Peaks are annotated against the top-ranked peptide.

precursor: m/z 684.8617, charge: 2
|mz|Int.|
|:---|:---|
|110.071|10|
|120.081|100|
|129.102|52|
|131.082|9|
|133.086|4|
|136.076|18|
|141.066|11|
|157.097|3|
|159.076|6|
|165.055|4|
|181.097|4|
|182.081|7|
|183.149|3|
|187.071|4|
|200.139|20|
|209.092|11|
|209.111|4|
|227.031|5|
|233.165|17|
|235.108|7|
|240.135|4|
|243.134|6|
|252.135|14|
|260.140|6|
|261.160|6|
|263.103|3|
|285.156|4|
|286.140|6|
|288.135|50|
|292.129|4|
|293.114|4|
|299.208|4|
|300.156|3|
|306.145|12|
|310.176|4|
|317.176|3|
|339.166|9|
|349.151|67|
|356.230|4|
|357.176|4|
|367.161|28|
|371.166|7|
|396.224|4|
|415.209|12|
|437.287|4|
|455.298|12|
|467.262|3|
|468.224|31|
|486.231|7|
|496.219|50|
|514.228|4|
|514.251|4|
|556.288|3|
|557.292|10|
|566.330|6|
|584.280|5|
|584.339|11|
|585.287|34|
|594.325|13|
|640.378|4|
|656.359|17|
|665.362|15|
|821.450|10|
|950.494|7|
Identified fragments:
120.08  imm F
349.15  y3-18
288.14  b3-18
367.16  y3
136.08  imm Y
665.36  y6
594.33  y5
306.15  b3
141.07  b2-18
821.45  y8
131.08  a2
950.49  y9
182.08  y1
159.08  b2
286.14  int(EGV)
299.21  int(VAK)
357.18  int(EGVA)
293.11  y2-17
356.23  int(GVAK)
292.13  y2-18
285.16  int(VGQ)
300.16  int(LEG)
Top hit: GTFLEGVAKVGQY
How sure: 99%
Not ruled out: none found
Modified residues: none
Formula: C63H97N15O19
Precursor error: +0.2 ppm
Cleavages seen: 8 of 12
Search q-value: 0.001
Neutral mass: 1367.709 Da
Order taken from the database: G1-T2, G6-V7, K9-V10, G11-Q12

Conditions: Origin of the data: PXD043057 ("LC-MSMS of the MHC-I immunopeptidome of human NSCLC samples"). Origin (species): Homo sapiens. Experimental condition: material: lung tumor tissue; clinical group: non-small cell lung carcinoma; extract: MHC class I immunoprecipitation (W6/32), eluted peptides. Data were acquired on peptides that had not been treated with a protease. The measurements were made on orbitrap.